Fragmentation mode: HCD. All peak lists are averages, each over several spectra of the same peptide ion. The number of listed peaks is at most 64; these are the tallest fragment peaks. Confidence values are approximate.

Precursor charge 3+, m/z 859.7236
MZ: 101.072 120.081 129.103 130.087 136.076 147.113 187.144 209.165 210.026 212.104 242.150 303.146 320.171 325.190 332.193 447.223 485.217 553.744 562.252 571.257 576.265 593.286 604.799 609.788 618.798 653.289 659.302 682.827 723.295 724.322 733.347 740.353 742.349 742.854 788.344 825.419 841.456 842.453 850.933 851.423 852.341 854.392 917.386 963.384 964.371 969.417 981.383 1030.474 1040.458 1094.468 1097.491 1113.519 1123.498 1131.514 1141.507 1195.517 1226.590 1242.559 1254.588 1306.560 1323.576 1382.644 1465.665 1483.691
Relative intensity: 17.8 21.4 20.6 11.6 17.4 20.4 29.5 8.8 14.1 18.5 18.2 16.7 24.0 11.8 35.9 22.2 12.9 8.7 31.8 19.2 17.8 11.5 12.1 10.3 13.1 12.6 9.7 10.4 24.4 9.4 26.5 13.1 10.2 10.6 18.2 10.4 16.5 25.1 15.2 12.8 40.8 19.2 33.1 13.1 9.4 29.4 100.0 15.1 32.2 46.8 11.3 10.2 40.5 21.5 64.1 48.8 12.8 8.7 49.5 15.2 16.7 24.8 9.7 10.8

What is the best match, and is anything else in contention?
#1 YRW(ox)AFNDATLQTIEEM(ox)EDGQK: near certain

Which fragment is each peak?
981.38: y8+
1141.51: b9+
1254.59: b10+
1195.52: y10+
1094.47: y9+
852.34: y7+
1123.50: b18++
332.19: y3+
917.39: y8-CH4SO+
1040.46: b8+
562.25: b9-H2O++
969.42: b7+
733.35: b12-H2O++
1382.64: b11+
723.30: y6+
320.17: b2+
447.22: y4+
1131.51: y10-CH4SO+
120.08: immonium F
129.10: y1-H2O+
147.11: y1+
854.39: b6+
571.26: b9++
788.34: y7-CH4SO+
242.15: int. LQ
576.27: y5+
101.07: immonium Q
136.08: immonium Y
303.15: b2-NH3+
1323.58: y11+
1306.56: y11-NH3+
1030.47: y9-CH4SO+
740.35: b5+
618.80: b10-H2O++
963.38: y8-H2O+
485.22: b7++
1226.59: a10+
653.29: y11-H2O++
130.09: y1-NH3+
593.29: b4+
1483.69: b12+
742.85: b12++ M+1
682.83: b11-H2O++
742.35: b12++
1113.52: a9+
659.30: y6-CH4SO+
964.37: y8-H2O+ M+1

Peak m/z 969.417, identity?
m/z 969.417 is labelled b7+, which refers to the first 7 residues (YRWAFND), charge 1+.

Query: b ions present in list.
b2, b4, b5, b6, b7, b8, b9, b10, b11, b12 and b18.

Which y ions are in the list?
y1, y3, y4, y5, y6, y7, y8, y9, y10 and y11.